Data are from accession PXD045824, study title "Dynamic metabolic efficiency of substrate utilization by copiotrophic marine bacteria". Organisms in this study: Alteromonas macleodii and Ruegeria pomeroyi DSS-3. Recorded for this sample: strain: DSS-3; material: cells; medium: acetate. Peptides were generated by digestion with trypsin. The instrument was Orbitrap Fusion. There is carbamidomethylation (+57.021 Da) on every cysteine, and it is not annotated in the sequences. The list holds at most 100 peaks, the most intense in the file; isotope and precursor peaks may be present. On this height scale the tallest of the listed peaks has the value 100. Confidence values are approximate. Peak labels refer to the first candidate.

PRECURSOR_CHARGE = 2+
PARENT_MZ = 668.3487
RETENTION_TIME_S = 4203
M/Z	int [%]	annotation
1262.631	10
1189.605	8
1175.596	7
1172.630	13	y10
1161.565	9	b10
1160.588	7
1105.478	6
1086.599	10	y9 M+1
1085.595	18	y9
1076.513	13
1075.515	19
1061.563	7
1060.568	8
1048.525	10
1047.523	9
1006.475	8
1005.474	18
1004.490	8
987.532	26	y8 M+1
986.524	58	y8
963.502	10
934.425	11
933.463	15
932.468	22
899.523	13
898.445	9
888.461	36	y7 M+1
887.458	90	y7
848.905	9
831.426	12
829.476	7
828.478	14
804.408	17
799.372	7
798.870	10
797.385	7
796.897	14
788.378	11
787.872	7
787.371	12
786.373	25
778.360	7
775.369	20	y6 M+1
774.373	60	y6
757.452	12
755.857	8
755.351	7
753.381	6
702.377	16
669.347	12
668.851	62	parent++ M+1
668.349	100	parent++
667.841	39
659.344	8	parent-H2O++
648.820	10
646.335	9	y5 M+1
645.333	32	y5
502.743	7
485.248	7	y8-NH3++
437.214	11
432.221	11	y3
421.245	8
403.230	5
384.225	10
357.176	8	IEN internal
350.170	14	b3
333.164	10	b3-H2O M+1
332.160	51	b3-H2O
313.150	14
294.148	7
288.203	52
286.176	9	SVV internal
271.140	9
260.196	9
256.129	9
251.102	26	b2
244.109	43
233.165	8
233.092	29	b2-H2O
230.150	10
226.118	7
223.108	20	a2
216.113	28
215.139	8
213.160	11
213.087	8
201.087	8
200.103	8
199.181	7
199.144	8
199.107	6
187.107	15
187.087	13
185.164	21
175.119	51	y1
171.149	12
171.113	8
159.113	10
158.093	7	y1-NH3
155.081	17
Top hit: YSVVIENVQER
P(correct): 99%
Runners-up: none close
Mods: none; Molecular formula: C58H94N16O20; Calculated mass: 1334.6830 Da; Precursor error: -0.1 ppm; Explained intensity: 47%; Backbone bonds with an ion: 8 of 10; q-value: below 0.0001; Neutral mass: 1334.683 Da; Residues the ladder does not order: N7-V8, Q9-E10
Likely interfering peptide: GPTGVSGSVSNKTEGLEDLR, 3+, precursor 668.34. Ions: b2 = 155.081, b3 = 256.129, y2 = 288.203, b4 = 313.150, y3 = 403.230, y6 = 702.377, y7 = 831.426, y8 = 932.468, y9 = 1060.568